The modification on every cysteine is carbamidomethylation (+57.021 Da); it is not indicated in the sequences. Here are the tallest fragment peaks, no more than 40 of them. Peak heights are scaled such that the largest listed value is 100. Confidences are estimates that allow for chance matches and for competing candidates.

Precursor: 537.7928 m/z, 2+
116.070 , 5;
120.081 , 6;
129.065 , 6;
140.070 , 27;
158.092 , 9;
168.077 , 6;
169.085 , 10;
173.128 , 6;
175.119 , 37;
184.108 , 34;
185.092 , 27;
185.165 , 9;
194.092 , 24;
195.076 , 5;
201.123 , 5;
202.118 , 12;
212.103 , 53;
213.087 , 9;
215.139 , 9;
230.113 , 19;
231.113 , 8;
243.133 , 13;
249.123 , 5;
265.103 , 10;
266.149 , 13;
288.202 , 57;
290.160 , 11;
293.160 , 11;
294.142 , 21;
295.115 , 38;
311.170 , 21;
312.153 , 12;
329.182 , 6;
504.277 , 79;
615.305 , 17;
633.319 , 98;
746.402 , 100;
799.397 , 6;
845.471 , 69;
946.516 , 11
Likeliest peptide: QTVLESQ[Deamidated]LR, probability 0.98
Chemical formula: C45H79N13O17; Theoretical neutral mass: 1073.5717 Da; Precursor mass error: -0.6 ppm; Matched intensity: 69%; Protein match: Phycobilisome rod-core linker polypeptide (Synpcc7942_2030, Q31LK9); Precursor neutral mass: 1073.571 Da
Fragment ions: y1+ (175.12) | y2+ (288.20) | y4+ (504.28) | y5+ (633.32) | y6+ (746.40) | y7+ (845.47) | y8+ (946.52) | b2+ (230.11) | b3+ (329.18) | y1-NH3+ (158.09) | y5-H2O+ (615.31) | b2-H2O+ (212.10) | b2-NH3+ (213.09) | b3-H2O+ (311.17) | b3-NH3+ (312.15) | a2+ (202.12) | int TV-CO (173.13) | int TV (201.12) | int LE-CO (215.14) | int LE (243.13)

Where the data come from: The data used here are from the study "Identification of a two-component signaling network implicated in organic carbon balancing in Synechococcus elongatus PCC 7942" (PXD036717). The biological source of the sample is Synechococcus elongatus PCC 7942 = FACHB-805. Sample details: strain: PCC 7942; material: cells; genotype: sucrose export strain (CscB-SPS); extract: streptavidin-enriched biotinylated proteins; comparison: ManS-APEX2 bait versus parent strain without fusion. The proteins were cleaved with trypsin. MS/MS acquired on Q Exactive. Peaks come from MaxQuant's processed lists, in which most multiply charged fragments are given as 1+.